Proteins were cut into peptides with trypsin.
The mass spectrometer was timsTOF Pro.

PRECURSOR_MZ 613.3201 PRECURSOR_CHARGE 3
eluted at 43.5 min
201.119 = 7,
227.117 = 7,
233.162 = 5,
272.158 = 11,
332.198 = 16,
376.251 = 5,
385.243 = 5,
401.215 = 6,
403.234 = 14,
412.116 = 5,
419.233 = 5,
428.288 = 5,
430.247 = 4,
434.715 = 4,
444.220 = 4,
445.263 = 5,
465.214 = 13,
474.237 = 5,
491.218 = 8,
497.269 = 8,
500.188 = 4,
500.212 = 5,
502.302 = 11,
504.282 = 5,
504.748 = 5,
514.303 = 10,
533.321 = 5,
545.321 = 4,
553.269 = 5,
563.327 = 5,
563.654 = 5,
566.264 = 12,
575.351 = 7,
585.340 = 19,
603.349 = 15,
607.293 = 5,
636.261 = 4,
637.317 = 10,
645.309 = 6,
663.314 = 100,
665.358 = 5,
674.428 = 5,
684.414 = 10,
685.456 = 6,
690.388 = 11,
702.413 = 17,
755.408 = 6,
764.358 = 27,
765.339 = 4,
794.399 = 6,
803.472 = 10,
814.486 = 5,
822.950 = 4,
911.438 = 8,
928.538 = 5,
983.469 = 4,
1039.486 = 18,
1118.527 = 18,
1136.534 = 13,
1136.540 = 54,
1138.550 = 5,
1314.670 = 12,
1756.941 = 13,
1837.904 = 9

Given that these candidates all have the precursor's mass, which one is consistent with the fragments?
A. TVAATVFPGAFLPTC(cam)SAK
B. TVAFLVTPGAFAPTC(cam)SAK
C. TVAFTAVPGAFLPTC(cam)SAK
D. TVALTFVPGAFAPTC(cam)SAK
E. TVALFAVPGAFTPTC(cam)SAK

Choice E, TVALFAVPGAFTPTC(cam)SAK. b and y ions with a match: 5 for A, 5 for B, 6 for C, 5 for D and 11 for E.

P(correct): 0.99
Annotated peaks: [(272.158, "b3"), (332.198, "int ALF"), (385.243, "b4"), (403.234, "int ALFA"), (465.214, "y4"), (474.237, "int PGAFT"), (514.303, "b5-H2O"), (566.264, "y5"), (575.351, "a6"), (585.340, "b6-H2O"), (603.349, "b6"), (645.309, "y6-H2O"), (663.314, "y6"), (674.428, "a7"), (684.414, "b7-H2O"), (702.413, "b7"), (764.358, "y7"), (911.438, "y8"), (1039.486, "y10"), (1118.527, "y11-H2O"), (1136.540, "y11")]